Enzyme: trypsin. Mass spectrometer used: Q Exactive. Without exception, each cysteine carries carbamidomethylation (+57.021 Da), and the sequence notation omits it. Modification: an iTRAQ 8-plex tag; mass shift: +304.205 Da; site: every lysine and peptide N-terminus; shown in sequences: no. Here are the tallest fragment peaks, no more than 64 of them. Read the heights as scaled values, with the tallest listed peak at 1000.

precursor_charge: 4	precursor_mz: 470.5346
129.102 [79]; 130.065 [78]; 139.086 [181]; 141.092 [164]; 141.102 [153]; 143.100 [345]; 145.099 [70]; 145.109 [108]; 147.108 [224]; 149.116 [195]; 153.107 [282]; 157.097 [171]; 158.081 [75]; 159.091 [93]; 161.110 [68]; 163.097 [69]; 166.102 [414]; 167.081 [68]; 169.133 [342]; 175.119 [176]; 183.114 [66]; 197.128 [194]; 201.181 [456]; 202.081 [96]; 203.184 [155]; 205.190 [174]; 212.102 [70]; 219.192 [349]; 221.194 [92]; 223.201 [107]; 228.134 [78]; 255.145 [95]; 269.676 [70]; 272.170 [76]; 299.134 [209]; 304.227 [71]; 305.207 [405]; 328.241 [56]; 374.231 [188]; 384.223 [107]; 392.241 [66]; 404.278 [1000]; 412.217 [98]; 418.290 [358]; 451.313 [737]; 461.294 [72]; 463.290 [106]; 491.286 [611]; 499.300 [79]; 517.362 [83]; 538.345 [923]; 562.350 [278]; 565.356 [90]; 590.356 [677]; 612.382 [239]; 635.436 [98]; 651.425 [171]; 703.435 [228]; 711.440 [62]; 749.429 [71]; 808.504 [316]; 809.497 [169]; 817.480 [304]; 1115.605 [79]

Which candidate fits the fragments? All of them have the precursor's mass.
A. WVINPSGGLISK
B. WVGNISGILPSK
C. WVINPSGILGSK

A, which is WVINPSGGLISK.

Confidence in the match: 99%
Peak identities: 451.313 = y1; 538.345 = y2; 269.676 = y2 2+; 651.425 = y3; 491.286 = b1; 590.356 = b2; 703.435 = b3; 817.480 = b4; 1115.605 = b8; 463.290 = a1; 202.081 = int. SGG; 228.134 = int. GGL; 299.134 = int. NPS; 412.217 = int. INPS; 159.091 = immonium W; 305.207 = whole tag